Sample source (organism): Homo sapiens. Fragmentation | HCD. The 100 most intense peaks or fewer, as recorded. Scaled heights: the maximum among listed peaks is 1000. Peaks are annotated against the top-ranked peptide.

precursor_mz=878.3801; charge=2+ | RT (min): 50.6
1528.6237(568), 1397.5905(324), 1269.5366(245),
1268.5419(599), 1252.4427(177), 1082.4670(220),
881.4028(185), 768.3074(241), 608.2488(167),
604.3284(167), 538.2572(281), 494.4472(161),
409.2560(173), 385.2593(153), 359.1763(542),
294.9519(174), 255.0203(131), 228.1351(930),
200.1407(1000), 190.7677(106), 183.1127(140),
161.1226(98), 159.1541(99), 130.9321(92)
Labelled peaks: {"538.26": "y4", "768.31": "y6", "881.40": "y7", "1082.47": "y9", "1268.54": "y11", "1397.59": "y12", "1528.62": "y13", "228.14": "b2", "359.18": "b3", "200.14": "a2", "1269.54": "y11 isotope"}
Best match: NLMEGENSLDDFEDK
ID confidence: firm, 99%
Precursor error: +8.6 ppm | Matched intensity: 74% | Bonds covered: 7 of 14 | Observed mass: 1754.746 Da